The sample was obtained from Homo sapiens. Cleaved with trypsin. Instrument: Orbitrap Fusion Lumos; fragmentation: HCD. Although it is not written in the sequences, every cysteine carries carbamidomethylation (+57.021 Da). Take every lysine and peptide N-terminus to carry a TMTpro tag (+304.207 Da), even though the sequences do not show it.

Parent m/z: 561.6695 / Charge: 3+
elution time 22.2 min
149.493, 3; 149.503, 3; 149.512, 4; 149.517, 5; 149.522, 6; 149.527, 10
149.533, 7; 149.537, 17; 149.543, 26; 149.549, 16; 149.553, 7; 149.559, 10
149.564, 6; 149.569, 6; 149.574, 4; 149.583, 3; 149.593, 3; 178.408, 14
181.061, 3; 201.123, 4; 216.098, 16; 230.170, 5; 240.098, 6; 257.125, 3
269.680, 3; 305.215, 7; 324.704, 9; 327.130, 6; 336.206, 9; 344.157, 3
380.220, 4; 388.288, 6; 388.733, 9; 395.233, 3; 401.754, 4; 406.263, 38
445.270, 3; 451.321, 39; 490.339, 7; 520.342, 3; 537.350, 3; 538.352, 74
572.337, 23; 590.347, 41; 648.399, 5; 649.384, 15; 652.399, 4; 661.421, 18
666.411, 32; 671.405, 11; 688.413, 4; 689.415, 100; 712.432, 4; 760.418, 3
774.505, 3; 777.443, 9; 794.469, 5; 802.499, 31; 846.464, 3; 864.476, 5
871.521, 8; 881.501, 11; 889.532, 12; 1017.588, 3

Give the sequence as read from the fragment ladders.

The neutral mass is 1681.987 Da for the 3+ precursor at m/z 561.6695.

y series, read from the C-terminus, starting from water plus a proton (19.018):
y1 451.321: +432.303 = K(+304.21)
y2 538.352: +87.031 = S
y3 666.411: +128.059 = Q
y4 794.469: +128.058 = Q
y5 881.501: +87.032 = S
From the last y ion to the whole peptide (MH+): 801.49 = unidentified residues

For the b series, read from the N-terminus and start from a proton (1.007):
b1 406.263: +405.256 = T with the terminal +304.21
b3 590.347: +184.084 = a gap, perhaps P + S
b4 689.415: +99.068 = V
b5 802.499: +113.084 = L/I
b6 889.532: +87.033 = S
b7 1017.588: +128.056 = Q
Last b -> MH+ - H2O (whole peptide): 647.40 = unidentified residues

These singly charged ions give only part of the sequence: T[gap 184.084]VLSQQSK. L is written for L/I.

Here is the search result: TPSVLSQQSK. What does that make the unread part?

- PS: calculated 184.085, observed 184.084
Whole peptide: calculated 1681.986 Da, measured 1681.987.

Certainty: very high, 99%
Peak assignments: 201.12 internal-LS, 216.10 internal-SQ, 257.13 internal-QQ, 269.68 y2(2+), 305.22 whole tag, 324.70 y3-18(2+), 344.16 internal-SQQ, 388.73 y4-18(2+), 406.26 b1, 451.32 y1, 520.34 y2-18, 538.35 y2, 572.34 b3-18, 590.35 b3, 648.40 y3-18, 649.38 y3-17, 661.42 a4, 666.41 y3, 671.41 b4-18, 689.42 b4, 774.51 a5, 777.44 y4-17, 794.47 y4, 802.50 b5, 864.48 y5-17, 871.52 b6-18, 881.50 y5, 889.53 b6, 1017.59 b7